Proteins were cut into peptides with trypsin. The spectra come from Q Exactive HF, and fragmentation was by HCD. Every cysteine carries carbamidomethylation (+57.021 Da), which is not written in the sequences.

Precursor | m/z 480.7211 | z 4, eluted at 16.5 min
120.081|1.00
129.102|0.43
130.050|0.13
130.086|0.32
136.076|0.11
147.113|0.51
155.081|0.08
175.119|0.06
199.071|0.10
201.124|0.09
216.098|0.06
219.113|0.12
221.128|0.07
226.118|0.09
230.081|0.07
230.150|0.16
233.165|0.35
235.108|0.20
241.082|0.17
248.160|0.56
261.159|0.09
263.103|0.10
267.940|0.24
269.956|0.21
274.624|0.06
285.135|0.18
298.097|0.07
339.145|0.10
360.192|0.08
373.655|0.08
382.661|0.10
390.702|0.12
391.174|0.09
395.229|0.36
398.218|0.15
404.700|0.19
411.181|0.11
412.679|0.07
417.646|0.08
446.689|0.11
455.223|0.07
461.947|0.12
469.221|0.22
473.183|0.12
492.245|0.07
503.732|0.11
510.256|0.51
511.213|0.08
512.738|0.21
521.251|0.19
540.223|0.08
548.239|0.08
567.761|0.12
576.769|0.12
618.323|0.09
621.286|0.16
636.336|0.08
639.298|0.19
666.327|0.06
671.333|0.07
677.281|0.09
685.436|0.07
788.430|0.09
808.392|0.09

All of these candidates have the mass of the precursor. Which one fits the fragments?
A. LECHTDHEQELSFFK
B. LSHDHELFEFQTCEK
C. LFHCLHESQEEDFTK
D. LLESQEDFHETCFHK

C.

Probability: 99%
What each peak is:
imm(F): 120.081
y1-18: 129.102
y1-17: 130.086
y1: 147.113
int. SQ: 216.098
y2-18: 230.150
a2: 233.165
int. DF-28: 235.108
y2: 248.160
b2: 261.159
int. DF: 263.103
int. FH: 285.135
int. HC: 298.097
y3: 395.229
b3: 398.218
b6^2: 404.700
int. HCL: 411.181
b7^2: 469.221
y4-18: 492.245
b8-18^2: 503.732
y4: 510.256
b8^2: 512.738
int. CLHE: 540.223
int. HCLH: 548.239
b9-18^2: 567.761
b9^2: 576.769
y5-18: 621.286
y5: 639.298
b5: 671.333
b6: 808.392